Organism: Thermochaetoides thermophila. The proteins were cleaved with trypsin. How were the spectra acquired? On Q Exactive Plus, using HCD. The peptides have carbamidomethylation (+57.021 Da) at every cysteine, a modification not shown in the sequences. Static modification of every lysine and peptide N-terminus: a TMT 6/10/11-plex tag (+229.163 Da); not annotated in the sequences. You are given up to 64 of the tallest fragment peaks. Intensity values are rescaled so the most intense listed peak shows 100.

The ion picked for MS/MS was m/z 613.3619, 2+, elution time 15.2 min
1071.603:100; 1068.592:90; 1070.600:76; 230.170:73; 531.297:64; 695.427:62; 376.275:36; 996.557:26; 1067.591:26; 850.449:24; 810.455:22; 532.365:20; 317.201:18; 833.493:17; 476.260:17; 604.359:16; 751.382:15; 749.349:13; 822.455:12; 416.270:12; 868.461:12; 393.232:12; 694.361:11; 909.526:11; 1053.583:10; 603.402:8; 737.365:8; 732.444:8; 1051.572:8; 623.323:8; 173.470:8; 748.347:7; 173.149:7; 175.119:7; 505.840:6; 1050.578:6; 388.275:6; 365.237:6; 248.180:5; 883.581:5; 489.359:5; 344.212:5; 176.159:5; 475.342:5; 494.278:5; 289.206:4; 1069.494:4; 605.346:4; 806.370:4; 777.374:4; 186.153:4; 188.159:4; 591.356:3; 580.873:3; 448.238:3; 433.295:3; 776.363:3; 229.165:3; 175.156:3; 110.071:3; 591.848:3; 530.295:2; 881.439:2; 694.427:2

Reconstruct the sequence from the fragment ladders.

Precursor m/z = 613.3619, charge = 2+, neutral mass = 1224.709 Da.

Start at 19.018 (water plus a proton) and follow the y series from the C-terminus:
y1 376.275: +357.257 = K(+229.16)
y2 475.342: +99.067 = V
y3 532.365: +57.023 = G
y4 695.427: +163.062 = Y
y5 810.455: +115.028 = D
y6 909.526: +99.071 = V
The whole peptide (MH+) lies 316.19 above the last y ion, matching S with the terminal +229.16

The b-ion series, read from the N-terminus, with a start of 1.007 (one proton):
b1 317.201: +316.194 = S with the terminal +229.16
b2 416.270: +99.069 = V
b3 531.297: +115.027 = D
b4 694.361: +163.064 = Y
b5 751.382: +57.021 = G
b6 850.449: +99.067 = V
Gap from the last b ion to MH+ - H2O: 357.26 = K(+229.16)

This spectrum was matched to SVDYGVK, which has a computed mass of 1224.712 Da.

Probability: 0.99
Interpreted peaks: 376.275 is y1; 475.342 is y2; 532.365 is y3; 695.427 is y4; 810.455 is y5; 909.526 is y6; 317.201 is b1; 416.270 is b2; 531.297 is b3; 694.361 is b4; 751.382 is b5; 850.449 is b6; 289.206 is a1; 388.275 is a2; 822.455 is a6; 604.359 is parent-H2O(2+); 230.170 is intact tag